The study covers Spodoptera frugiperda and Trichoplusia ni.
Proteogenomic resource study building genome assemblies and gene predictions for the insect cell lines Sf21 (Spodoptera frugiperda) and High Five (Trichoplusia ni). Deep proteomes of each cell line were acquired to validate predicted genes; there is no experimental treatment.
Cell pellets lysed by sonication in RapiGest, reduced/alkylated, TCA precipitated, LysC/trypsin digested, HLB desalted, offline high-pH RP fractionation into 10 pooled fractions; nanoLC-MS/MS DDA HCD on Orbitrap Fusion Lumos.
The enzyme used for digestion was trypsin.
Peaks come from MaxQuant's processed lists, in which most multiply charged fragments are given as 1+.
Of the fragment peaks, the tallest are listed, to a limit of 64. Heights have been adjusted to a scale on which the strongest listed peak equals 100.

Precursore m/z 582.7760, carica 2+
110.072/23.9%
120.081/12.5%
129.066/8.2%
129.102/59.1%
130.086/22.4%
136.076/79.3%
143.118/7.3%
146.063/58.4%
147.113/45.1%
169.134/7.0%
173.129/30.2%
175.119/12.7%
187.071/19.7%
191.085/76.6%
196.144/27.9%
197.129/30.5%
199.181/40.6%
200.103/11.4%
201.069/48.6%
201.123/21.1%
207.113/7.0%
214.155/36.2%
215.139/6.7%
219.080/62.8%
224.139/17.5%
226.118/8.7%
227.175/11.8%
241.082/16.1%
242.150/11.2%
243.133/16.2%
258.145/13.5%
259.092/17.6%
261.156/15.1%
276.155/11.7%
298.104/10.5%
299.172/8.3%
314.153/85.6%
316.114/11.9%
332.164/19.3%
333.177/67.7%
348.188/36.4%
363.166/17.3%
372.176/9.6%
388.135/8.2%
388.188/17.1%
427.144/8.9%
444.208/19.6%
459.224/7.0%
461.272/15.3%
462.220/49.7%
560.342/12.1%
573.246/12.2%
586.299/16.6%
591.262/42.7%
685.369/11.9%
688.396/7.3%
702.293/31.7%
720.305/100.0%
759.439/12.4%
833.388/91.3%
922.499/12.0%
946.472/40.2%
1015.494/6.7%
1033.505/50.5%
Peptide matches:
  MSLIEEEGEK (prob. 0.99)
Calculated mass: 1163.5380 Da
Mass error: -0.5 ppm
Neutral mass: 1163.537 Da
Order not shown by the fragments: none
Peak labels: y6 (720.305), y7 (833.388), b3-H2O (314.153), a2 (191.085), y3 (333.177), b2 (219.080), y1-H2O (129.102), y9 (1033.505), y4 (462.220), b2-H2O (201.069), y1 (147.113), y5 (591.262), int. LI-CO (199.181), y8 (946.472), y6-H2O (702.293), int. SL-CO (173.129), y1-NH3 (130.086), int. SL (201.123), int. EG (187.071), y4-H2O (444.208), b3 (332.164), int. EE (259.092), int. IE (243.133), int. EE-H2O (241.082), y2-H2O (258.145), y5-H2O (573.246), int. EEG (316.114), int. LI (227.175), y2 (276.155), int. EEG-H2O (298.104), int. IEE (372.176), int. EEE (388.135), int. IE-CO (215.139), y9-H2O (1015.494)